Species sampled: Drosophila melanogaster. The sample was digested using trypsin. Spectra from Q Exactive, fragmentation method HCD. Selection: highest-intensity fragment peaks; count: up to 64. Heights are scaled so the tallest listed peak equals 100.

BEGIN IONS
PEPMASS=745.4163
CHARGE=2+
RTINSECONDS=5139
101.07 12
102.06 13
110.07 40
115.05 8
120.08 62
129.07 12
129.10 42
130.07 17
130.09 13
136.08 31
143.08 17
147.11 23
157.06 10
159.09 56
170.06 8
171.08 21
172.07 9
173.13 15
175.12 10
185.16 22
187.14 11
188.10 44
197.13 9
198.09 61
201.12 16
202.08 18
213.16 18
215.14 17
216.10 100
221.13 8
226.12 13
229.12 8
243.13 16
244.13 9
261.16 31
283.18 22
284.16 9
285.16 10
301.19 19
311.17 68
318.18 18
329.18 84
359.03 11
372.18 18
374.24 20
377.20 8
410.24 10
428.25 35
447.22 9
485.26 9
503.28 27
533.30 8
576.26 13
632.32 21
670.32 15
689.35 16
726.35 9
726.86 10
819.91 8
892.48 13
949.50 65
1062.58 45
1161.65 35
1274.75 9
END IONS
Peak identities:
m/z 147.11: y1
m/z 261.16: y2
m/z 374.24: y3
m/z 503.28: y4
m/z 632.32: y5
m/z 892.48: y7
m/z 949.50: y8
m/z 1062.58: y9
m/z 1161.65: y10
m/z 216.10: b2
m/z 329.18: b3
m/z 428.25: b4
m/z 129.10: y1-H2O
m/z 130.09: y1-NH3
m/z 244.13: y2-NH3
m/z 198.09: b2-H2O
m/z 311.17: b3-H2O
m/z 410.24: b4-H2O
m/z 188.10: a2
m/z 301.19: a3
m/z 185.16: internal-IV-CO
m/z 187.14: internal-TI-CO
m/z 197.13: internal-TI-H2O
m/z 213.16: internal-IV
m/z 215.14: internal-TI
m/z 318.18: internal-LGF
m/z 372.18: internal-LEE
m/z 447.22: internal-GFLE
m/z 485.26: internal-LEEL
m/z 102.06: imm. E
m/z 120.08: imm. F
Candidate: NTIVLGFLEELNK
How sure: secure
Modified residues: none
Matched intensity: 66%
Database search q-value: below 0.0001
Measured neutral mass: 1488.818 Da
Stretches of unproven order: N1-T2, F7-L8